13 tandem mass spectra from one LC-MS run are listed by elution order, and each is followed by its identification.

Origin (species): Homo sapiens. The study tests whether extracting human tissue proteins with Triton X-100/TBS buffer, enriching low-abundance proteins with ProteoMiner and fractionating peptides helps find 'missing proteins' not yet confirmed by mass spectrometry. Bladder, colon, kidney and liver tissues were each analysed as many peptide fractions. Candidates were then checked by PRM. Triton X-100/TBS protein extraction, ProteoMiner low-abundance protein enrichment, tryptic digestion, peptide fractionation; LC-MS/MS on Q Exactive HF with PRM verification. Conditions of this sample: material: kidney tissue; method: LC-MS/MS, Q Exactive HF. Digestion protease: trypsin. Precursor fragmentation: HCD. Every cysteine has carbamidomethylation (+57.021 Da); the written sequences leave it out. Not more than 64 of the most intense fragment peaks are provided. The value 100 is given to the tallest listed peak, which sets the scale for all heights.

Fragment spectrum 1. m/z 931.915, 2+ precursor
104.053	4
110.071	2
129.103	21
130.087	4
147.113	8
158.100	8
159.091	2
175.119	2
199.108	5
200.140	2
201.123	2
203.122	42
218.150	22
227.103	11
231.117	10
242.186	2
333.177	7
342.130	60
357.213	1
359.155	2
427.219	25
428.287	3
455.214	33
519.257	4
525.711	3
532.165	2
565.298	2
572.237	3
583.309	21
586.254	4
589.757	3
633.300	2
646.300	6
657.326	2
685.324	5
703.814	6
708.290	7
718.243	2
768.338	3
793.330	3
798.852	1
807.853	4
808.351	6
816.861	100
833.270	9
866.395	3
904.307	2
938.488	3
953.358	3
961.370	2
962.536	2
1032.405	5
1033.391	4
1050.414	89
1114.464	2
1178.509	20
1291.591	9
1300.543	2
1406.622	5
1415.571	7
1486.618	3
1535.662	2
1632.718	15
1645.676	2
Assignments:
147.113: y(1)
218.150: y(2)
333.177: y(3)
519.257: y(4)
633.300: y(5)
793.330: y(6)
953.358: y(7)
1050.414: y(8)
525.711: y(8)(2+)
1178.509: y(9)
589.757: y(9)(2+)
1291.591: y(10)
646.300: y(10)(2+)
1406.622: y(11)
703.814: y(11)(2+)
1535.662: y(12)
768.338: y(12)(2+)
1632.718: y(13)
816.861: y(13)(2+)
866.395: y(14)(2+)
231.117: b(2)
572.237: b(5)
685.324: b(6)
1645.676: b(13)
129.103: y(1)-H2O
130.087: y(1)-NH3
200.140: y(2)-H2O
201.123: y(2)-NH3
1032.405: y(8)-H2O
1033.391: y(8)-NH3
807.853: y(13)-H2O(2+)
808.351: y(13)-NH3(2+)
203.122: a(2)
657.326: a(6)
199.108: PE-CO internal
227.103: PE internal
242.186: IK internal
342.130: PED internal
357.213: DIK internal
455.214: PEDI internal
532.165: PCCN internal
583.309: PEDIK internal
718.243: PCCNW internal
833.270: PCCNWD internal
104.053: Imm-M
159.091: Imm-W
Peptide call: MVPEDIKPCCNWDAK (very strong, 99%)
Elemental formula: C79H123N21O25S3
Backbone bonds with an ion: 14 of 14
Source protein: Helicase MOV-10 (MOV10, Q9HCE1)
Protein's organism: Homo sapiens

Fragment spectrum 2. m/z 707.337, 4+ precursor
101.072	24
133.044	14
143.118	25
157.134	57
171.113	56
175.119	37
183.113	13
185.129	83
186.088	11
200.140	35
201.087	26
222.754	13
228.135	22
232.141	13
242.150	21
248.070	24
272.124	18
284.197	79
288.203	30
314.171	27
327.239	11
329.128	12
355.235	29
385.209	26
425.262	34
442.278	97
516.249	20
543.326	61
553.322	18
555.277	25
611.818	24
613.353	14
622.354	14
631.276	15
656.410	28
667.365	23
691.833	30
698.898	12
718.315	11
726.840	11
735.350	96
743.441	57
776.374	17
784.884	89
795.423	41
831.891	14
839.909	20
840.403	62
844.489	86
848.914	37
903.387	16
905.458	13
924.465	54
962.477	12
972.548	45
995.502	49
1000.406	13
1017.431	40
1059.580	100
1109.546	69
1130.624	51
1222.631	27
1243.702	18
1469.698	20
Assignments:
175.119: y(1)
288.203: y(2)
425.262: y(3)
553.322: y(4)
667.365: y(5)
795.423: y(6)
924.465: y(7)
995.502: y(8)
1109.546: y(9)
555.277: y(9)(2+)
1222.631: y(10)
611.818: y(10)(2+)
691.833: y(11)(2+)
1469.698: y(12)
735.350: y(12)(2+)
784.884: y(13)(2+)
848.914: y(14)(2+)
905.458: y(15)(2+)
962.477: y(16)(2+)
185.129: b(2)
314.171: b(3)
385.209: b(4)
516.249: b(5)
631.276: b(6)
718.315: b(7)
903.387: b(9)
1017.431: b(10)
726.840: y(12)-NH3(2+)
776.374: y(13)-NH3(2+)
839.909: y(14)-H2O(2+)
840.403: y(14)-NH3(2+)
1000.406: b(10)-NH3
157.134: a(2)
186.088: GQ internal
200.140: NL-CO internal
201.087: AE internal
228.135: NL internal
242.150: LQ internal
248.070: SC internal
272.124: AEA internal
101.072: Imm-Q
133.044: Imm-C(cam)
Peptide call: LAEAMDSGQNLQVSCLNAEQNQHLR (very strong, 99%)
Elemental formula: C114H188N38O42S2
Backbone bonds with an ion: 22 of 24
Source protein: Hydroxyproline dehydrogenase (PRODH2, Q9UF12)
Protein's organism: Homo sapiens
Apparently also in the isolation window: AVLASQTSLTPLGR (2+), giving b(2) 171.113, y(2) 232.141, b(3) 284.197, b(4) 355.235, y(4) 442.278, y(5) 543.326, y(6) 656.410, y(7) 743.441, y(8) 844.489, y(9) 972.548, y(10) 1059.580, y(11) 1130.624, y(12) 1243.702

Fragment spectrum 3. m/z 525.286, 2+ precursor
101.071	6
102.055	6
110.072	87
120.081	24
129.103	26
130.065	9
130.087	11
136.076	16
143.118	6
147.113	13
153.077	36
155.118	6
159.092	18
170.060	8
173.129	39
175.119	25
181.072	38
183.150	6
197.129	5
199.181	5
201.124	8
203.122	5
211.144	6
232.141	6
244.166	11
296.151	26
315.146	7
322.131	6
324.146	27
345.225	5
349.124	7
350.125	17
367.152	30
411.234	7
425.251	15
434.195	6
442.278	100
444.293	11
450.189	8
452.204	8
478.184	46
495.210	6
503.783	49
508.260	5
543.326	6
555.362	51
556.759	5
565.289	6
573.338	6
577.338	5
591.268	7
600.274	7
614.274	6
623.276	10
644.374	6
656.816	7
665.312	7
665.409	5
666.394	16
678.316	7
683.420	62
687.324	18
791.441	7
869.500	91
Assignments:
175.119: y(1)
232.141: y(2)
345.225: y(3)
442.278: y(4)
555.362: y(5)
683.420: y(6)
869.500: y(7)
181.072: b(1)
367.152: b(2)
495.210: b(3)
425.251: y(4)-NH3
666.394: y(6)-NH3
478.184: b(3)-NH3
591.268: b(4)-NH3
153.077: a(1)
183.150: IP-CO internal
211.144: IP internal
315.146: WQ internal
101.071: Imm-Q
110.072: Imm-H
159.092: Imm-W
Peptide call: [Carbamyl]-HWQIPLGR (very strong, 99%)
Elemental formula: C48H72N16O11
Backbone bonds with an ion: 7 of 7
Source protein: Aromatic-L-amino-acid decarboxylase (DDC, P20711)
Protein's organism: Homo sapiens

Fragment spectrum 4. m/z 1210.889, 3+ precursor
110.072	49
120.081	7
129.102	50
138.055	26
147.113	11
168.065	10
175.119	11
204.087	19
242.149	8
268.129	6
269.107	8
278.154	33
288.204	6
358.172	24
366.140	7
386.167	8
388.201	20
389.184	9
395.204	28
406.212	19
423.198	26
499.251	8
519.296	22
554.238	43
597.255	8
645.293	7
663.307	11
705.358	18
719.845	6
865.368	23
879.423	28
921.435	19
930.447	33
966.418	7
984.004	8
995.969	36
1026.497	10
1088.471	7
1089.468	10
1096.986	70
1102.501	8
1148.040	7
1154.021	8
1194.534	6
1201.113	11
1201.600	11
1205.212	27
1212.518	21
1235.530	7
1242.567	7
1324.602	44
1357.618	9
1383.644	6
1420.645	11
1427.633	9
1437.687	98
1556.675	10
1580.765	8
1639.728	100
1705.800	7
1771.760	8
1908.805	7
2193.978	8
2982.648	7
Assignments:
147.113: y(1)
278.154: y(2)
406.212: y(3)
519.296: y(4)
705.358: y(6)
879.423: y(8)
1026.497: y(9)
1242.567: y(11)
1639.728: y(15)
1096.986: y(20)(2+)
358.172: b(3)
663.307: b(6)
865.368: b(8)
966.418: b(9)
1324.602: b(13)
1437.687: b(14)
930.447: b(18)(2+)
995.969: b(19)(2+)
1194.534: b(23)(2+)
129.102: y(1)-H2O
388.201: y(3)-H2O
389.184: y(3)-NH3
1088.471: y(20)-NH3(2+)
645.293: b(6)-H2O
597.255: b(12)-H2O(2+)
1705.800: b(17)-NH3
921.435: b(18)-H2O(2+)
242.149: IQ internal
269.107: HM internal
423.198: PSTH internal
554.238: PSTHM internal
110.072: Imm-H
120.081: Imm-F
Peptide call: KNDGTFSDTSSAIIPSTHMPDANSEFSSGEIQMK as its M+1 isotope (strong, 90%)
Elemental formula: C152H237N41O58S2
Backbone bonds with an ion: 16 of 33
Source protein: Rab11 family-interacting protein 2 (RAB11FIP2, Q7L804)
Protein's organism: Homo sapiens

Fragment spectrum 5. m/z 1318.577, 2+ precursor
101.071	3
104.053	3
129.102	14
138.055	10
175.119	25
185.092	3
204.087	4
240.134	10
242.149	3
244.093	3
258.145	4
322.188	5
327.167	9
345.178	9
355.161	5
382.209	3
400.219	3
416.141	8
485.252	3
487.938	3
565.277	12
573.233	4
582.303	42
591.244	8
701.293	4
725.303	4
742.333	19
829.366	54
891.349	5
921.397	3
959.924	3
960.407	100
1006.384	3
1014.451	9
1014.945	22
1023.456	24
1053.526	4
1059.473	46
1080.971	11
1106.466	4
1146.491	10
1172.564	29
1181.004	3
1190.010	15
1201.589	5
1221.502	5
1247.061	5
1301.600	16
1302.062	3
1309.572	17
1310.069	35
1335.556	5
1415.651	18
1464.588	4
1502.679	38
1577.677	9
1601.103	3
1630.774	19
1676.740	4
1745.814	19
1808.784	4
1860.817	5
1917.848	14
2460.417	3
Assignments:
175.119: y(1)
322.188: y(2)
485.252: y(3)
582.303: y(4)
742.333: y(5)
829.366: y(6)
960.407: y(7)
1059.473: y(8)
1172.564: y(9)
1301.600: y(10)
1415.651: y(11)
1502.679: y(12)
1630.774: y(13)
1745.814: y(14)
1860.817: y(15)
1917.848: y(16)
1023.456: y(17)(2+)
1080.971: y(18)(2+)
1146.491: y(19)(2+)
1190.010: y(20)(2+)
258.145: b(3)
345.178: b(4)
591.244: b(6)
891.349: b(9)
1006.384: b(10)
1221.502: b(12)
1335.556: b(13)
1464.588: b(14)
1577.677: b(15)
1676.740: b(16)
565.277: y(4)-NH3
725.303: y(5)-NH3
1014.451: y(17)-H2O(2+)
1014.945: y(17)-NH3(2+)
1181.004: y(20)-H2O(2+)
240.134: b(3)-H2O
327.167: b(4)-H2O
573.233: b(6)-H2O
701.293: b(7)-H2O
1309.572: prec-H2O(2+)
1310.069: prec-NH3(2+)
244.093: DQ internal
416.141: DQGD internal
101.071: Imm-Q
104.053: Imm-M
Peptide call: GSLSMDQGDDKSNELVMSCPYFR (very strong, 99%)
Elemental formula: C109H170N30O40S3
Backbone bonds with an ion: 20 of 22
Source protein: Signal-induced proliferation-associated 1-like protein 1 (SIPA1L1, O43166)
Protein's organism: Homo sapiens

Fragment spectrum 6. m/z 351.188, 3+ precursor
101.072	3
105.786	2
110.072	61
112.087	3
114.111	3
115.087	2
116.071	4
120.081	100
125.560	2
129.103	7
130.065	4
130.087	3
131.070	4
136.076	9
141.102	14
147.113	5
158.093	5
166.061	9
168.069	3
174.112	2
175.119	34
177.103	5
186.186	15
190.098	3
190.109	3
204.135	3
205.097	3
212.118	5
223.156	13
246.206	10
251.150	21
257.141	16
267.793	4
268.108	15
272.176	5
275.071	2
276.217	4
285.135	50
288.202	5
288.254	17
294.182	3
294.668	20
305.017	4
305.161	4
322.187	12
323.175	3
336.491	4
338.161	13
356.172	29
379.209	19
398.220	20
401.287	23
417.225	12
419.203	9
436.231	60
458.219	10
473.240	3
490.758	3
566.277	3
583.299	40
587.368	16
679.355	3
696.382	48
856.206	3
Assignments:
175.119: y(1)
322.187: y(2)
379.209: y(3)
190.109: y(3)(2+)
436.231: y(4)
583.299: y(5)
696.382: y(6)
417.225: y(7)(2+)
490.758: y(8)(2+)
356.172: b(3)
158.093: y(1)-NH3
305.161: y(2)-NH3
419.203: y(4)-NH3
566.277: y(5)-NH3
679.355: y(6)-NH3
338.161: b(3)-H2O
177.103: FG-CO internal
205.097: FG internal
223.156: HL-CO internal
251.150: HL internal
257.141: FH-CO internal
285.135: FH internal
398.220: FHL internal
110.072: Imm-H
112.087: Imm-R-NH3
120.081: Imm-F
Peptide call: AFHLFGGFR (very strong, 99%)
Elemental formula: C52H70N14O10
Backbone bonds with an ion: 8 of 8
Source protein: E3 ubiquitin-protein ligase RNF180 (RNF180, Q86T96)
Protein's organism: Homo sapiens

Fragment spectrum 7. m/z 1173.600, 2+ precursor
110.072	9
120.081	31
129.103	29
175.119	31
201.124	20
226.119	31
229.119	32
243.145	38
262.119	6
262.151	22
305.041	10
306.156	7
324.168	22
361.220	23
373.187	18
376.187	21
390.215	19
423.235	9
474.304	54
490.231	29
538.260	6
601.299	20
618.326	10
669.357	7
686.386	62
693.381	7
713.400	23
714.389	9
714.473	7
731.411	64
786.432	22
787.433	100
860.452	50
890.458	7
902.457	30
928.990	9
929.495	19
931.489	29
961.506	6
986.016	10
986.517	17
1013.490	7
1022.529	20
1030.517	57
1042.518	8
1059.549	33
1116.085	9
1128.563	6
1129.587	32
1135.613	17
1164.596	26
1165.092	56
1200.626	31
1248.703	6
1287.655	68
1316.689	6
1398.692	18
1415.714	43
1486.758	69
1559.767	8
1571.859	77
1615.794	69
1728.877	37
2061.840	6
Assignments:
175.119: y(1)
262.151: y(2)
361.220: y(3)
474.304: y(4)
686.386: y(6)
787.433: y(7)
902.457: y(8)
1030.517: y(9)
1129.587: y(10)
1200.626: y(11)
1287.655: y(12)
1415.714: y(13)
1486.758: y(14)
1615.794: y(15)
1728.877: y(16)
928.990: y(17)(2+)
986.016: y(18)(2+)
1116.085: y(20)(2+)
229.119: b(2)
376.187: b(3)
490.231: b(4)
618.326: b(5)
731.411: b(6)
860.452: b(7)
931.489: b(8)
1059.549: b(9)
1316.689: b(12)
1559.767: b(14)
669.357: y(6)-NH3
1013.490: y(9)-NH3
1398.692: y(13)-NH3
601.299: b(5)-NH3
713.400: b(6)-H2O
714.389: b(6)-NH3
1042.518: b(9)-NH3
1128.563: b(10)-H2O
201.124: a(2)
1164.596: prec-H2O(2+)
1165.092: prec-NH3(2+)
243.145: NK internal
262.119: FN internal
390.215: FNK internal
120.081: Imm-F
929.495: y(17)(2+)+i
986.517: y(18)(2+)+i
Peptide call: DLFNKLEAQSAVQDTPDIVSR (very strong, 99%)
Elemental formula: C101H164N28O36
Backbone bonds with an ion: 19 of 20
Source protein: Phosphofurin acidic cluster sorting protein 2 (PACS2, Q86VP3)
Protein's organism: Homo sapiens

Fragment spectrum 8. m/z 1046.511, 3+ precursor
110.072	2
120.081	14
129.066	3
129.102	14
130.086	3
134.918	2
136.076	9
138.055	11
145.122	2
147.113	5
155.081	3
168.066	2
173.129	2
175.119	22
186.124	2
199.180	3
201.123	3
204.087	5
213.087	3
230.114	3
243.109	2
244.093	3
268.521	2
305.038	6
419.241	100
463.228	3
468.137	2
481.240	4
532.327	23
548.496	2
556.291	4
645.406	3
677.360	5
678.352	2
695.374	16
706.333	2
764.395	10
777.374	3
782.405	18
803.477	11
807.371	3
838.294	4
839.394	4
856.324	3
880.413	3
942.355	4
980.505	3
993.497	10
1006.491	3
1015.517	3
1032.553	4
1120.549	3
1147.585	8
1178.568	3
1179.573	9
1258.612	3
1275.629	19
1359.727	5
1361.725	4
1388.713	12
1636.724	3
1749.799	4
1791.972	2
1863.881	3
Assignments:
175.119: y(1)
419.241: y(3)
532.327: y(4)
645.406: y(5)
803.477: y(7)
1032.553: y(9)
1147.585: y(10)
1275.629: y(11)
1388.713: y(12)
1178.568: y(21)(2+)
155.081: b(2)
481.240: b(5)
695.374: b(7)
782.405: b(8)
993.497: b(10)
1179.573: b(12)
1636.724: b(16)
1749.799: b(17)
1015.517: y(9)-NH3
1258.612: y(11)-NH3
463.228: b(5)-H2O
677.360: b(7)-H2O
678.352: b(7)-NH3
764.395: b(8)-H2O
173.129: LS-CO internal
201.123: LS internal
230.114: TQ internal
244.093: EN internal
120.081: Imm-F
Peptide call: PGPTQTLSPNGENNNDIIQDNN[Deamidated]GTIIPFR (strong, 90%); PGPTQTLSPNGENNNDIIQDN[Deamidated]NGTIIPFR (very weak, 10%)
The peaks do not settle the modification site.
Elemental formula: C133H209N39O49
Backbone bonds with an ion: 16 of 28
Source protein: Microtubule-associated protein RP/EB family member 2 (MAPRE2, Q15555)
Protein's organism: Homo sapiens

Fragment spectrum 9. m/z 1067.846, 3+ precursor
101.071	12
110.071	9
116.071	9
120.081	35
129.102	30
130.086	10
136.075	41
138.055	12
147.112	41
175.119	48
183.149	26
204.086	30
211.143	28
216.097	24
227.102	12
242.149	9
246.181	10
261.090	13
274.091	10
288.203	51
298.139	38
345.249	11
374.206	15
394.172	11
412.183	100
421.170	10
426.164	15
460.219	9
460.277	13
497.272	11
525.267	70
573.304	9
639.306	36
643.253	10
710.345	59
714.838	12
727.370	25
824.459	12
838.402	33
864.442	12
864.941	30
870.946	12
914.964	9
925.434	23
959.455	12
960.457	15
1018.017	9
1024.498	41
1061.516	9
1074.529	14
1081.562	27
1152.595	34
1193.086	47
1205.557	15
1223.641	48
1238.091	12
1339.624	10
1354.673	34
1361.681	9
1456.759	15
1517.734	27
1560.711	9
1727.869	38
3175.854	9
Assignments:
147.112: y(1)
246.181: y(2)
345.249: y(3)
460.277: y(4)
824.459: y(7)
1081.562: y(9)
1152.595: y(10)
1223.641: y(11)
1354.673: y(12)
1517.734: y(13)
1727.869: y(15)
864.442: y(15)(2+)
914.964: y(16)(2+)
129.102: y(1)-H2O
130.086: y(1)-NH3
374.206: PLY internal
101.071: Imm-Q
110.071: Imm-H
120.081: Imm-F
136.075: Imm-Y
Peptide call: [Acetyl]-EGANINAQSQNGFTPLYMAAQENHIDVVK (strong, 90%)
Elemental formula: C138H213N39O47S
Backbone bonds with an ion: 12 of 28
Source protein: Ankyrin-2 (ANK2, Q01484)
Protein's organism: Homo sapiens

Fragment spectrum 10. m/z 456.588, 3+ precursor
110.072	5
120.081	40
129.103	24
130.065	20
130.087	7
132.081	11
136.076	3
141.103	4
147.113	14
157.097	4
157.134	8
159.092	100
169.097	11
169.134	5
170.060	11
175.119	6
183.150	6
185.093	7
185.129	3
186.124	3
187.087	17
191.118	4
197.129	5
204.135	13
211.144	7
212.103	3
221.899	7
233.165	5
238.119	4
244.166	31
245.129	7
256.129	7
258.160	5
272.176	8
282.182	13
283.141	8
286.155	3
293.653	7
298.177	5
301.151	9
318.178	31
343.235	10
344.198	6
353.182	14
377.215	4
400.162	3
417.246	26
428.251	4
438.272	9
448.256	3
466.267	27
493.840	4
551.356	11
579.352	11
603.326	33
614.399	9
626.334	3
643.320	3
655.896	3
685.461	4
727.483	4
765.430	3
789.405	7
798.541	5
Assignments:
147.113: y(1)
204.135: y(2)
318.178: y(3)
417.246: y(4)
603.326: y(5)
789.405: y(6)
211.144: b(2)
298.177: b(3)
466.267: b(5)
579.352: b(6)
765.430: b(7)
129.103: y(1)-H2O
130.087: y(1)-NH3
186.124: y(2)-H2O
301.151: y(3)-NH3
293.653: y(5)-NH3(2+)
377.215: b(4)-H2O
448.256: b(5)-H2O
183.150: a(2)
438.272: a(5)
551.356: a(6)
141.103: PA-CO internal
157.097: PS-CO internal
157.134: AL-CO internal
169.097: PA internal
185.093: PS internal
185.129: AL internal
238.119: SPA-H2O internal
256.129: SPA internal
258.160: WV-CO internal
282.182: PAL internal
286.155: WV internal
353.182: PSPA internal
159.092: Imm-W
Peptide call: LPSPALWWVNGK (very strong, 99%)
Elemental formula: C67H98N16O15
Backbone bonds with an ion: 9 of 11

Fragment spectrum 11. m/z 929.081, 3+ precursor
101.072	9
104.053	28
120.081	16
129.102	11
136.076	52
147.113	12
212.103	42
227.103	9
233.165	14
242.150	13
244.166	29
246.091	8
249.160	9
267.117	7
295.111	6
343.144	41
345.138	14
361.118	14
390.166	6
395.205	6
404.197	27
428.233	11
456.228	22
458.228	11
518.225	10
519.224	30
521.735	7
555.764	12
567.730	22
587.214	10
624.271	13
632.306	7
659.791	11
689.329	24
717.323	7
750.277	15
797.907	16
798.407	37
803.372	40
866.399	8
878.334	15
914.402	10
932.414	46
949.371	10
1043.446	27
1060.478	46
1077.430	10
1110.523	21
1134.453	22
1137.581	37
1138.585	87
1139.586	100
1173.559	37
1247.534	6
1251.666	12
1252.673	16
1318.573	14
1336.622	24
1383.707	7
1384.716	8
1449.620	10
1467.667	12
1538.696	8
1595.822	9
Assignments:
147.113: y(1)
244.166: y(2)
404.197: y(3)
519.224: y(4)
632.306: y(5)
689.329: y(6)
803.372: y(7)
932.414: y(8)
1060.478: y(9)
1173.559: y(10)
1336.622: y(11)
1467.667: y(12)
1538.696: y(13)
246.091: b(2)
361.118: b(3)
587.214: b(5)
750.277: b(6)
878.334: b(7)
949.371: b(8)
1077.430: b(9)
1134.453: b(10)
1247.534: b(11)
1318.573: b(12)
1449.620: b(13)
129.102: y(1)-H2O
914.402: y(8)-H2O
1043.446: y(9)-NH3
521.735: y(9)-H2O(2+)
227.103: PE internal
242.150: LQ internal
267.117: MY-CO internal
295.111: MY internal
390.166: PEY internal
518.225: PEYQ internal
717.323: PEYQAQ internal
101.072: Imm-Q
104.053: Imm-M
136.076: Imm-Y
Peptide call: MNDPEYQAQGLAMYLQENGIDCPK (very strong, 99%)
Elemental formula: C118H181N31O41S3
Backbone bonds with an ion: 21 of 23
Source protein: E3 ubiquitin-protein ligase RNF31 (RNF31, Q96EP0)
Protein's organism: Homo sapiens

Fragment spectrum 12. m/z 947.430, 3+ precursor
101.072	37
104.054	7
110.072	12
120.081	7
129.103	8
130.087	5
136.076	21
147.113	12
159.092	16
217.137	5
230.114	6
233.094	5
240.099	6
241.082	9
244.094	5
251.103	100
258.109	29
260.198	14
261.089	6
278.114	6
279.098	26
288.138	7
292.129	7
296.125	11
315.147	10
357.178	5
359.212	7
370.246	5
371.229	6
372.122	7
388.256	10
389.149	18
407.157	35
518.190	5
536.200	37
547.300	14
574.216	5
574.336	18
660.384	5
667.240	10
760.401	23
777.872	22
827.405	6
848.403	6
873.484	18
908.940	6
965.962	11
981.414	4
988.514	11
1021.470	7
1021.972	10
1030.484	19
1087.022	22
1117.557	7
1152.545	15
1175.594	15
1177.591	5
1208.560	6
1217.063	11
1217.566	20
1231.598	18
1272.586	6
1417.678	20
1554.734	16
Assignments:
147.113: y(1)
260.198: y(2)
388.256: y(3)
574.336: y(4)
760.401: y(6)
873.484: y(7)
988.514: y(8)
1117.557: y(9)
1231.598: y(10)
1417.678: y(11)
1554.734: y(12)
777.872: y(12)(2+)
827.405: y(13)(2+)
908.940: y(14)(2+)
965.962: y(15)(2+)
1030.484: y(16)(2+)
1087.022: y(17)(2+)
1152.545: y(18)(2+)
1217.063: y(19)(2+)
279.098: b(2)
407.157: b(3)
536.200: b(4)
667.240: b(5)
129.103: y(1)-H2O
130.087: y(1)-NH3
370.246: y(3)-H2O
371.229: y(3)-NH3
1021.470: y(16)-H2O(2+)
1021.972: y(16)-NH3(2+)
1208.560: y(19)-NH3(2+)
1272.586: y(20)-NH3(2+)
261.089: b(2)-H2O
389.149: b(3)-H2O
518.190: b(4)-H2O
251.103: a(2)
230.114: QE-CO internal
240.099: QE-H2O internal
244.094: EN internal
258.109: QE internal
278.114: NY internal
292.129: YQ internal
315.147: WQ internal
357.178: IEN internal
101.072: Imm-Q
104.054: Imm-M
110.072: Imm-H
136.076: Imm-Y
159.092: Imm-W
1217.566: y(19)(2+)+i
Peptide call: DYQEMIENYVHWNEDIGEWQLK as its M+1 isotope (strong, 90%)
Elemental formula: C128H179N31O41S
Backbone bonds with an ion: 19 of 21
Source protein: Kinesin-like protein KIF3A (KIF3A, Q9Y496)
Protein's organism: Homo sapiens

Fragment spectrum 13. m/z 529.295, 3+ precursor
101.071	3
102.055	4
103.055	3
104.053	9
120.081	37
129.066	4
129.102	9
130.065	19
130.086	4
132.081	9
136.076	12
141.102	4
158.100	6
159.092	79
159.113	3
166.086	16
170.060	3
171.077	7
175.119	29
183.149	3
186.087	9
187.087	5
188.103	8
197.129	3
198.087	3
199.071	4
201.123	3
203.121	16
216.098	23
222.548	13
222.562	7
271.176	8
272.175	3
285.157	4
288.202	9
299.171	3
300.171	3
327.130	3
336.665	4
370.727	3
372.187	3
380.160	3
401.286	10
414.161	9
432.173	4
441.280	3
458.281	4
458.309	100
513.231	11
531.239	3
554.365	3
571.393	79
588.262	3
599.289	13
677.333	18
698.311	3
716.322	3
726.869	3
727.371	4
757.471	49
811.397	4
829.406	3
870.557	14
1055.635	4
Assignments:
175.119: y(1)
288.202: y(2)
401.286: y(3)
458.309: y(4)
571.393: y(5)
757.471: y(6)
870.557: y(7)
1055.635: y(9)
216.098: b(2)
432.173: b(4)
531.239: b(5)
588.262: b(6)
716.322: b(7)
829.406: b(8)
271.176: y(2)-NH3
441.280: y(4)-NH3
554.365: y(5)-NH3
370.727: y(6)-NH3(2+)
198.087: b(2)-H2O
199.071: b(2)-NH3
327.130: b(3)-H2O
414.161: b(4)-H2O
513.231: b(5)-H2O
698.311: b(7)-H2O
811.397: b(8)-H2O
188.103: a(2)
186.087: GQ internal
272.175: LW-CO internal
285.157: VGQ internal
299.171: GQL internal
300.171: LW internal
372.187: SVGQ internal
101.071: Imm-Q
102.055: Imm-E
159.092: Imm-W
Peptide call: NTESVGQLWLGLLR (very strong, 99%)
Elemental formula: C71H116N20O21
Backbone bonds with an ion: 11 of 13
Source protein: Terminal uridylyltransferase 7 (TUT7, Q5VYS8)
Protein's organism: Homo sapiens